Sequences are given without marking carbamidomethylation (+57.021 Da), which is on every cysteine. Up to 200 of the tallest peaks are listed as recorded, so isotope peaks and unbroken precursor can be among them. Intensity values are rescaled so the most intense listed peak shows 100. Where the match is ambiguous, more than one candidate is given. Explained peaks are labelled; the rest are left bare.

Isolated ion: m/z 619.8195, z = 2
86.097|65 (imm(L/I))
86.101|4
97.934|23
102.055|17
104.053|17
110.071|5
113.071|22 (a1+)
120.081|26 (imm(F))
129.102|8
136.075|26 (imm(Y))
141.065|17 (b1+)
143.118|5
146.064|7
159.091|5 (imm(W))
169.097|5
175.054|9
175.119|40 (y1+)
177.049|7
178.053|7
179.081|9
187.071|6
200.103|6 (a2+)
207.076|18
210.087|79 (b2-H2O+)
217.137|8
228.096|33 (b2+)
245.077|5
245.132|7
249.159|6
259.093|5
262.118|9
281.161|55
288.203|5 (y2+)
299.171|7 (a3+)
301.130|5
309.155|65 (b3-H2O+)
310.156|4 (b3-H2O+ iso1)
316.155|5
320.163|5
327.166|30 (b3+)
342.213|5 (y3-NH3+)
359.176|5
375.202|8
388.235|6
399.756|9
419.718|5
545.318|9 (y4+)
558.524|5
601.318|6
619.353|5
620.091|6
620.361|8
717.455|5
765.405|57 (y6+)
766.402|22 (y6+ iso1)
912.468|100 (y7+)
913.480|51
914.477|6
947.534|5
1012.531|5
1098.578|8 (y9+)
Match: [Carbamyl]-PSVFGYWAIR, 85%
Theoretical neutral mass: 1237.6244 Da
Share of listed intensity explained: 62%
Protein match: glutathione transferase (NEMVEDRAFT_v1g184426, A7S183)
Residues: 2-11
Order not fixed by the main ion series: G5-Y6, W7-A8

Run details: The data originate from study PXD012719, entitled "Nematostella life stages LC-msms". Derived from Nematostella vectensis. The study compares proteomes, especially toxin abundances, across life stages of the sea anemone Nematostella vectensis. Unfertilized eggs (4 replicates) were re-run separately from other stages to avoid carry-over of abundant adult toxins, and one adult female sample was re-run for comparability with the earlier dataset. Digestion was done with trypsin. The fragmentation method was HCD, and the measurements were made on Q Exactive.